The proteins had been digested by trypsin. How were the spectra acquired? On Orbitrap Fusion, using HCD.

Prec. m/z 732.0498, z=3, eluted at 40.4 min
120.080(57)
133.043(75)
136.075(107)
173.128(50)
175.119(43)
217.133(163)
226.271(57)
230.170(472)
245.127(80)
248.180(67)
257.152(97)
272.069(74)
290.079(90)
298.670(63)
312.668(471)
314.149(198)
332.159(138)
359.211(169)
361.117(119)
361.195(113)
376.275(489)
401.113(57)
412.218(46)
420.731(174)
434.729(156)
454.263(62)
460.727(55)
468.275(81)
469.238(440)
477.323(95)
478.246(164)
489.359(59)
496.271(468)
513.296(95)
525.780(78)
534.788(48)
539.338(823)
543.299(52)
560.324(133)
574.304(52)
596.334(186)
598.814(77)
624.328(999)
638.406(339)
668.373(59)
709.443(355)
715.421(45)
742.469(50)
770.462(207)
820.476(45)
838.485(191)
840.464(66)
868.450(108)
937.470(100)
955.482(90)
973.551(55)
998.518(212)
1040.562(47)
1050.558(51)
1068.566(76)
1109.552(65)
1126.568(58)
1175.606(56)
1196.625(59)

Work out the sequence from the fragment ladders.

The 3+ precursor ion, m/z 732.0498, has neutral mass 2193.128 Da.

y series, C-terminal end first, starting from the mass of water plus a proton (19.018):
y1 376.275: +357.257 = K(+229.16)
y2 539.338: +163.063 = Y
y3 638.406: +99.068 = V
y4 709.443: +71.037 = A
y5 838.485: +129.042 = E
y6 998.518: +160.033 = C(+57.02)
y7 1126.568: +128.050 = Q
Between the last y ion and the whole peptide (MH+): 1067.57 = a gap, not read here

b ions: N-terminus first, starting mass one proton (1.007):
b1 359.211: +358.204 = E with the terminal +229.16
b2 496.271: +137.060 = H
b3 624.328: +128.057 = Q
b5 868.450: +244.122 = possibly F + P, or L/I + M (order not shown)
b6 955.482: +87.032 = S
b7 1068.566: +113.084 = L/I
b8 1196.625: +128.059 = Q

These singly charged ions give only part of the sequence: (+229.16)-EHQ{244.122}SLQC(+57.02)EAVYK(+229.16). Any L could be I.

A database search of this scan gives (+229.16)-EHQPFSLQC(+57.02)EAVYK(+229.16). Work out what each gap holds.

PF accounts for the 244.122 gap (calc. 244.121).
The whole peptide comes to 2193.129 Da, against 2193.128 measured.

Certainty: confident, 99%
Ions assigned: 624.33 b3 | 539.34 y2 | 376.28 y1 | 230.17 whole tag | 312.67 b3^2 | 496.27 b2 | 469.24 b6-H2O^2 | 709.44 y4 | 638.41 y3 | 998.52 y6 | 314.15 int. PFS-H2O | 838.49 y5 | 596.33 a3 | 359.21 b1 | 478.25 b6^2 | 217.13 int. PF-CO | 434.73 b5^2 | 332.16 int. PFS | 361.12 int. C(+57.02)EA | 361.20 b4^2 | 868.45 b5 | 136.08 imm. Y | 937.47 b6-H2O | 290.08 int. C(+57.02)E | 955.48 b6 | 468.28 a2 | 245.13 int. PF | 525.78 b7-H2O^2 | 598.81 b8^2 | 1068.57 b7 | 133.04 imm. C(cam) | 272.07 int. C(+57.02)E-H2O | 1109.55 y7-NH3 | 1196.63 b8 | 1126.57 y7 | 120.08 imm. F | 1050.56 b7-H2O | 534.79 b7^2 | 820.48 y5-H2O